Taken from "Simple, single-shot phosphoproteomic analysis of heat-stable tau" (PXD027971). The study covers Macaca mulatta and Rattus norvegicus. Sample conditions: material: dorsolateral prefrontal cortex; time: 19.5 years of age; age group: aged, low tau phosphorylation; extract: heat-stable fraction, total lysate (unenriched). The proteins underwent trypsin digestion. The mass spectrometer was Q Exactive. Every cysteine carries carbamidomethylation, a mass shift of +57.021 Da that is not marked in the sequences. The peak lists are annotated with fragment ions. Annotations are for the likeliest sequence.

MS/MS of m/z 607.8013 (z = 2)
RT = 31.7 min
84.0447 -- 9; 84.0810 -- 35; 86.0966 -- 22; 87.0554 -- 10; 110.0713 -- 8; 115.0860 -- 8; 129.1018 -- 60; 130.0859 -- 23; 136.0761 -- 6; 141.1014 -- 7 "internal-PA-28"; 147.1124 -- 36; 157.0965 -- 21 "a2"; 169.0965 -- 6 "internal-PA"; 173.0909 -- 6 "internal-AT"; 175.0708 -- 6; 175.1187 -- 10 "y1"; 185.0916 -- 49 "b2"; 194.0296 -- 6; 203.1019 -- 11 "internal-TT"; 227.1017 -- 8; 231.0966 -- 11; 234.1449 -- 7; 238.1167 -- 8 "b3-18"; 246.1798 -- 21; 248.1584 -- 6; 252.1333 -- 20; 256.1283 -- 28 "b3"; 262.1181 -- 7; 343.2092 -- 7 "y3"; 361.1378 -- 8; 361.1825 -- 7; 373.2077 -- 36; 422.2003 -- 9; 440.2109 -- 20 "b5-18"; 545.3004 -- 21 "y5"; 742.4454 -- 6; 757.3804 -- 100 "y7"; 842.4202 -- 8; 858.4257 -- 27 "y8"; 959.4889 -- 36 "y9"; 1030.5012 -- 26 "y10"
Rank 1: SPATTPDTTPAR (99%)
Calculated monoisotopic mass: 1213.5939 Da | Explained intensity: 50% | Bond coverage: 7 of 11 | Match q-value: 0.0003 | Measured neutral mass: 1213.588 Da